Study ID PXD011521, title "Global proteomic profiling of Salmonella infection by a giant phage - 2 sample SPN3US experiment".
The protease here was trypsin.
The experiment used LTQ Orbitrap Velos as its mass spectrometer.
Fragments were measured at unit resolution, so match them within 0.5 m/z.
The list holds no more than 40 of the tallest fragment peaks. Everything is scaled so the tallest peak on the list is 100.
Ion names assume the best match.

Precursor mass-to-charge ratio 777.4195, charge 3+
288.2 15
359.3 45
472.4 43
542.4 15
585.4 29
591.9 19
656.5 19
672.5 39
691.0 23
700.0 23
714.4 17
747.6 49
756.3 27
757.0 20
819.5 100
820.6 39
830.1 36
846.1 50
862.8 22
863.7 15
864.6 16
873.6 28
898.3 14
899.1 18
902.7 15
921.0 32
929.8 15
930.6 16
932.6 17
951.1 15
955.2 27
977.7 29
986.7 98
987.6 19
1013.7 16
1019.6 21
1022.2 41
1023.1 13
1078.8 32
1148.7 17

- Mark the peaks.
  288.2 (y2); 359.3 (y3); 472.4 (y4); 542.4 (b12 2+); 585.4 (y5); 591.9 (b13 2+); 656.5 (b14 2+); 672.5 (y6); 691.0 (b15-H2O 2+); 700.0 (b15 2+); 747.6 (b16-H2O 2+); 756.3 (b7 or b16 2+); 819.5 (y7); 820.6 (y7 13C); 830.1 (b17 2+); 864.6 (b18-H2O 2+); 873.6 (b18 2+); 921.0 (b19-H2O 2+); 932.6 (y8); 977.7 (b20-H2O 2+); 986.7 (b20 2+); 1019.6 (y9); 1022.2 (b21 2+); 1078.8 (b22 2+); 1148.7 (y10)

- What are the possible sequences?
    SM(+15.99)TGHLLGAAGAVESIFSILALR [very strong, 99%]

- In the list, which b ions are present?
  b12, b13, b14, b15, b17, b18, b20, b21 and b22.

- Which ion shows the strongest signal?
  Peak m/z 819.5 -> y7: the last 7 residues (FSILALR), charge 1+.

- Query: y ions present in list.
  y2, y3, y4, y5, y6, y7, y8, y9 and y10.

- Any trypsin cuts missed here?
  No site was missed.